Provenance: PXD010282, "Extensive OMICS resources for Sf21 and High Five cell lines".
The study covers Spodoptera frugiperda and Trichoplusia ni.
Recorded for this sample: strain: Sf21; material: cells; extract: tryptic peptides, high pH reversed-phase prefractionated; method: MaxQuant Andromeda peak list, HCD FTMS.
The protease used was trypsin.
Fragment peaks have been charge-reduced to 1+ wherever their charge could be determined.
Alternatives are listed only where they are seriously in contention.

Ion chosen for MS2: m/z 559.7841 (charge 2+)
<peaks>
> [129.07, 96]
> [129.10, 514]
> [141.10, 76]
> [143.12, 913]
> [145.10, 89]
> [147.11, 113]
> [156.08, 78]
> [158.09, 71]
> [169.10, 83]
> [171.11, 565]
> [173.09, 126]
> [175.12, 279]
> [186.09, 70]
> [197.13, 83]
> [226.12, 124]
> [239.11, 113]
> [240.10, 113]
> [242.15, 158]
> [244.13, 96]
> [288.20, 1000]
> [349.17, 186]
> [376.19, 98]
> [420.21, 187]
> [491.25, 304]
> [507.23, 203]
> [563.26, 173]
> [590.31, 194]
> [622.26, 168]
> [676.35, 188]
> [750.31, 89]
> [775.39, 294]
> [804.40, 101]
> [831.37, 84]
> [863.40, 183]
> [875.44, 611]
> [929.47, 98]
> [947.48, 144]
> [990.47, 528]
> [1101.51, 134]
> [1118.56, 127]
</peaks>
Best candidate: KDAQIC(cam)DLR (0.99)
PTMs: carbamidomethylation on C6
Calculated mass: 1117.5550 Da
Error: -1.2 ppm
Explained intensity: 38%
Backbone bonds with an ion: 7 of 8
Residues whose order the peaks leave open: C6-D7
Fragment ions: 158.09: y1-NH3 | 175.12: y1 | 226.12: b2-H2O | 244.13: b2 | 288.20: y2 | 563.26: y4 | 676.35: y5 | 804.40: y6 | 831.37: b7 | 875.44: y7 | 990.47: y8 | 1118.56: prec